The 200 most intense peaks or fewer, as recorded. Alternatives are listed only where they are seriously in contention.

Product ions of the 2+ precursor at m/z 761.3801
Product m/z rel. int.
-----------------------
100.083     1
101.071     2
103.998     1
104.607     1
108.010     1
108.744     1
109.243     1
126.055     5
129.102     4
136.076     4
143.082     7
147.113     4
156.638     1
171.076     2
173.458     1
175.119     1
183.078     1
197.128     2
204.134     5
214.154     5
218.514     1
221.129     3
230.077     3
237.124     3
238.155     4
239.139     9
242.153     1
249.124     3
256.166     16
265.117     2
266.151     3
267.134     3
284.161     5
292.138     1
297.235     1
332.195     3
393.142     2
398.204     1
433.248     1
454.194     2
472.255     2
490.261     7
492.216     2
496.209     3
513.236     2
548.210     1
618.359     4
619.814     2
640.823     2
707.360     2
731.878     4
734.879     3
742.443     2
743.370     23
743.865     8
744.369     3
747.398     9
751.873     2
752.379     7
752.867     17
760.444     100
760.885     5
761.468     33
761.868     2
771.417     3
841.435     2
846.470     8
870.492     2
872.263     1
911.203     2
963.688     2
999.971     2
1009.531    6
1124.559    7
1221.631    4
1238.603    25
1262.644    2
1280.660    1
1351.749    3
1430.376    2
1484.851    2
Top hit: (+42.01)-QINDYVEKGTQGK
Est. probability: 99%
Mods: acetylation on the N-terminus
Chemical formula: C65H104N18O24
Share of listed intensity explained: 38%
Bond coverage: 11 of 12
Assignments: Q immonium (101.07), y1-H2O (129.10), Y immonium (136.08), a1 (143.08), y1 (147.11), b1 (171.08), y2 (204.13), internal ND (230.08), a2 (256.17), b2-H2O (266.15), b2-NH3 (267.13), b2 (284.16), y3 (332.20), internal NDY (393.14), b3 (398.20), y5-H2O (472.26), y5 (490.26), b4-NH3 (496.21), b4 (513.24), y6 (618.36), y11^2 (619.81), y7 (747.40), parent-H2O^2 (752.38), parent-NH3^2 (752.87), y8 (846.47), y9 (1009.53), y10 (1124.56), y11 (1238.60)

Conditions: The sample was obtained from Homo sapiens. Enzymatic digestion was performed using trypsin. Peptides were fragmented with HCD.